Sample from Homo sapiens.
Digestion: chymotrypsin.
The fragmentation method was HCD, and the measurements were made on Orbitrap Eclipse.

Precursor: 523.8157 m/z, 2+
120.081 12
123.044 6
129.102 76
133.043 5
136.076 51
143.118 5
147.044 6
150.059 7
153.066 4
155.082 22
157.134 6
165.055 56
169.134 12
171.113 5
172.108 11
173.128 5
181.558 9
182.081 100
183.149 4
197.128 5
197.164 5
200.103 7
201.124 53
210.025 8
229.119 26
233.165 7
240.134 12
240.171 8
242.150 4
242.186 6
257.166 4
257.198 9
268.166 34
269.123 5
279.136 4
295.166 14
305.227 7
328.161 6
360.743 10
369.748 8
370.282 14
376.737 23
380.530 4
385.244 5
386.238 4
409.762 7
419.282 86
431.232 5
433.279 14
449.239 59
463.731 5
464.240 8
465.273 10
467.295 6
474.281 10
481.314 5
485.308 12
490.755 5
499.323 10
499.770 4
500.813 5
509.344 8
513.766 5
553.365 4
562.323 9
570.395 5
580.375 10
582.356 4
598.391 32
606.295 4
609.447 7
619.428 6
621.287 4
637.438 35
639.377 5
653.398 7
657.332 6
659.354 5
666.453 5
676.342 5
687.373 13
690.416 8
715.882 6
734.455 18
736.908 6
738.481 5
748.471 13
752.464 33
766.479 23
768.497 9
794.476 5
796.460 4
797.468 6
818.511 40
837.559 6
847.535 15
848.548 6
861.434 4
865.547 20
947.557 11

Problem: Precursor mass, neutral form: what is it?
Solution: The expression (m/z − 1.00728) × 2 evaluates to 1045.617 Da.

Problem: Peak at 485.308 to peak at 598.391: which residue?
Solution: The spacing of 113.083 matches leucine or isoleucine (L/I), whose residue mass is 113.084.

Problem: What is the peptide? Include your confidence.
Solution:
#1 VEKKIPGIY	0.99

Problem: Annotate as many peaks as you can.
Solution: 182.081 is y1, 295.166 is y2, 449.239 is y4, 562.323 is y5, 690.416 is y6, 818.511 is y7, 409.762 is y7^2, 947.557 is y8, 474.281 is y8^2, 229.119 is b2, 485.308 is b4, 598.391 is b5, 752.464 is b7, 376.737 is b7^2, 865.547 is b8, 433.279 is b8^2, 465.273 is y8-H2O^2, 467.295 is b4-H2O, 580.375 is b5-H2O, 734.455 is b7-H2O, 847.535 is b8-H2O, 201.124 is a2, 570.395 is a5, 837.559 is a8, 143.118 is int GI-CO, 155.082 is int PG, 171.113 is int GI, 242.186 is int KI, 257.198 is int KK, 268.166 is int IPG, 370.282 is int KKI, 386.238 is int EKK, 499.323 is int EKKI, 136.076 is imm Y

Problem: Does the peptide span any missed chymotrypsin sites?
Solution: Count: 0.

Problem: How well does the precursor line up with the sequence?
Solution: -0.3 ppm, based on a calculated m/z of 523.8159.

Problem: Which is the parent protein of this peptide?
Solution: Palmitoyl-protein thioesterase 1 (PPT1, P50897), residues 58 to 66.